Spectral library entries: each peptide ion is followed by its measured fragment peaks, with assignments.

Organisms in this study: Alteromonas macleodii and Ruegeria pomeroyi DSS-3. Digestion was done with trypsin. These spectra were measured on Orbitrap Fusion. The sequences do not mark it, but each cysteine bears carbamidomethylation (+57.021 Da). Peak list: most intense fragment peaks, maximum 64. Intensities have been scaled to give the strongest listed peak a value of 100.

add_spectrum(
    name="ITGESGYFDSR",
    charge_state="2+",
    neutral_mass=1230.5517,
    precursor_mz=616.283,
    mzs=[152.107,158.092,159.076,167.081,169.134,171.113,175.119,184.108,186.087,187.071,187.144,197.128,199.071,214.101,215.139,217.082,218.059,228.134,232.111,240.134,242.095,244.093,245.124,245.161,254.150,260.103,261.156,262.151,274.100,288.119,289.095,300.130,308.124,311.171,331.145,372.187,373.200,377.178,402.246,507.221,524.246,531.289,598.264,632.336,687.308,705.340,731.404,732.424,744.330,813.351,818.424,831.362,843.368,844.489,960.405,973.476,999.417,1004.520,1017.427,1061.540,1100.465,1118.474,1128.456,1132.578],
    intensities=[6,5,16,6,6,10,17,5,6,9,53,9,3,3,32,3,6,4,4,4,5,3,5,3,16,4,4,97,4,12,7,5,4,4,5,4,4,9,9,3,17,5,6,29,11,4,26,8,30,3,7,65,4,18,12,4,6,3,100,17,5,48,4,5],
    ion=["","y1-NH3","int. TG","","","","y1","","","int. GE","a2","b2-H2O","int. ES-H2O","","b2","int. ES","","","","","","","y2-NH3","","b3-H2O","","","y2","","int. TGE","","","int. SGY","","","","","y3","","y4-NH3","y4","","","","y5","","","","y6","y7-H2O","","y7","","","y8","","y9-H2O","","y9","","y10-H2O","y10","",""]
)
How sure: 99%

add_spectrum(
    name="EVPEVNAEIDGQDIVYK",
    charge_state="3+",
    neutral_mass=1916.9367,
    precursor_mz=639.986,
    mzs=[156.102,183.113,186.087,193.097,197.128,199.107,201.087,201.123,211.107,214.118,216.097,221.092,227.102,229.118,244.092,285.155,292.165,298.176,301.114,308.160,310.176,315.130,326.170,328.186,343.160,369.176,386.204,397.168,398.129,409.245,414.198,416.141,423.187,437.204,440.213,455.214,483.265,494.229,501.230,511.255,522.328,529.224,536.274,543.241,612.297,622.279,623.267,628.293,637.355,642.307,721.350,739.362,753.383,765.410,769.335,822.434,851.382,868.404,919.453,920.442,937.461,1050.545,1168.512,1179.591],
    intensities=[7,40,14,8,7,19,9,100,15,6,5,5,68,40,7,6,5,10,19,5,52,12,44,7,5,6,6,5,6,31,15,22,6,7,35,6,6,9,7,33,15,16,6,5,7,5,16,9,20,7,11,7,5,8,5,41,5,14,6,6,65,23,6,6],
    ion=["","","int. NA","","int. VP","int. PE-CO","int. AE","a2","b2-H2O","int. VN","int. QD-CO","","int. PE","b2","int. QD","int. VNA","y2-H2O","a3","int. DGQ","b3-H2O","y2","int. NAE","b3","int. DIV","int. EVN","","","","","y3","int. EVNA","int. DGQD","","b4-H2O","int. PEVN","b4","","","","","y4","","b5-H2O","","","","","","y5","","b7-H2O","b7","","y6","","y7","b8-NH3","b8","y8-H2O","y8-NH3","y8","y9","","y10"]
)
How sure: 99%

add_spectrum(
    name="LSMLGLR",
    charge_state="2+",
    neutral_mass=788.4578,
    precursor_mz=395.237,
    mzs=[155.081,155.118,158.092,159.091,166.114,171.113,172.075,173.128,175.087,175.119,183.113,183.149,189.102,191.084,200.070,200.139,201.123,203.084,211.144,217.097,217.136,219.080,226.155,228.134,234.123,244.165,245.130,251.121,256.144,262.118,264.153,271.176,284.139,288.203,297.123,302.153,310.187,312.177,314.150,325.118,328.197,345.224,400.740,413.219,418.741,430.245,441.283,456.299,457.296,458.308,465.263,527.297,539.302,543.325,572.323,589.348,626.336,658.371,671.416,676.380,684.354,686.361,739.419,784.504],
    intensities=[3,8,15,8,3,10,9,31,32,48,8,15,4,6,6,8,27,6,6,20,16,6,12,12,51,91,7,3,17,3,9,9,24,5,11,6,5,5,8,3,14,47,3,3,6,15,8,8,3,55,3,20,4,15,3,70,24,9,10,100,2,7,17,3],
    ion=["","","y1-NH3","","","int. LG","","a2","","y1","b2-H2O","","","int. SM-CO","","","b2","","","","int. ML-CO","int. SM","","","","","int. ML","","","","","y2-NH3","","y2","","int. MLG","","","b3-H2O","","y3-NH3","y3","","","","","y4-NH3","","","y4","","","","","y5-NH3","y5","","y6-H2O","","y6","","","",""]
)
How sure: 99%

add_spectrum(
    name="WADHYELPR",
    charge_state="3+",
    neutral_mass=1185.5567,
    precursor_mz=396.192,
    mzs=[156.077,158.092,159.091,170.060,171.113,175.119,183.149,186.123,191.118,212.139,219.112,225.098,233.097,236.065,247.094,253.093,255.145,262.140,265.117,272.171,273.134,285.156,290.148,293.113,294.642,299.219,301.126,303.212,305.159,306.120,322.187,324.130,327.213,334.115,350.109,359.156,368.229,376.183,379.135,385.256,403.230,407.714,409.219,412.302,440.298,447.220,465.184,491.740,493.183,496.287,500.747,502.298,508.287,514.298,543.343,560.301,573.335,605.303,616.234,617.325,622.330,628.358,677.360,814.421],
    intensities=[5,9,44,100,15,48,4,5,25,3,12,5,10,3,4,11,26,10,4,33,3,6,5,6,3,14,3,4,3,12,4,16,20,3,6,5,3,7,3,28,10,21,24,32,38,18,18,5,8,7,8,10,14,42,4,4,29,12,3,17,38,10,53,3],
    ion=["","y1-NH3","immonium W","","","y1","","","","","","","","","","","y2-NH3","","","y2","","","","","","","","","","","","int. ADH","","","","","y3-NH3","","","y3","","y6(2+)","","","","","","y8-H2O(2+)","","y4-H2O","y8(2+)","","","y4","","","","","","","","","y5","y6"]
)
How sure: 99%

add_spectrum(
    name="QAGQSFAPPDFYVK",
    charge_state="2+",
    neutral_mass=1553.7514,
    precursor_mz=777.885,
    mzs=[152.057,155.081,169.096,169.133,172.108,175.119,182.092,183.077,186.087,187.144,197.128,200.103,215.139,232.140,246.181,257.124,263.103,270.144,310.140,311.139,333.188,363.178,367.170,368.155,437.177,455.187,457.207,494.236,556.318,584.247,592.282,607.321,620.270,650.309,672.308,673.299,691.330,702.386,719.343,737.350,749.376,768.390,793.419,847.429,848.446,865.445,902.507,936.482,974.982,978.500,981.434,1010.506,1036.523,1052.501,1060.035,1060.533,1065.532,1083.546,1084.559,1166.574,1170.582,1199.566,1281.620,1297.672],
    intensities=[9,19,8,11,17,27,10,17,25,66,8,24,50,29,12,30,9,10,16,8,22,8,11,24,20,16,15,13,18,9,9,17,18,14,13,8,11,17,18,10,16,14,16,9,13,100,7,26,16,22,9,27,7,11,21,31,26,8,9,14,17,7,12,10],
    ion=["","","","","a2","","b2-H2O","b2-NH3","","","","b2","","","y2","b3","","","int. PPD","","","","b4-H2O","b4-NH3","","b5-NH3","int. PPDF","","y4","","","","int. PPDFY","","b7-H2O","b7-NH3","","","int. PPDFYV","","","y6","","y7-H2O","","y7","","y8","","","b10-H2O","","","","","","y9-H2O","y9","y9+i","","y10","","y11-NH3",""]
)
How sure: 99%

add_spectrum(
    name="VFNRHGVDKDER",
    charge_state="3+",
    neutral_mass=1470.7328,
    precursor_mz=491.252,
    mzs=[152.057,153.041,175.119,192.077,219.149,226.119,232.084,247.144,265.948,271.152,279.014,283.959,290.054,304.162,305.955,313.680,319.020,319.052,321.017,323.966,337.031,342.193,343.973,345.974,347.971,356.189,363.986,365.980,381.998,383.981,385.980,387.977,391.726,399.047,401.043,403.991,405.987,416.998,417.054,419.191,424.000,426.000,427.990,457.016,458.232,459.013,464.007,466.007,484.019,497.023,547.288,584.799,585.299,613.308,662.313,678.333,679.333,686.841,711.365,819.414,826.403,922.446,955.490,1069.511],
    intensities=[100,7,15,12,16,3,8,3,6,2,18,3,7,57,2,8,29,2,7,2,2,2,13,87,12,10,17,4,2,6,19,6,4,40,4,15,2,11,3,3,6,33,5,2,4,2,8,20,11,17,13,2,3,18,10,3,6,22,3,2,3,2,2,7],
    ion=["","","y1","","a2","","","b2","","","","","","y2","","","","","","","","","","","","b6(2+)","","","","","","","","","","","","","","y3","","","","","y11(3+)","","","","","","y4","b10(2+)","b10(2+)+i","y10(2+)","y5","y11-NH3(2+)","","y11(2+)","b6","","","","",""]
)
How sure: 99%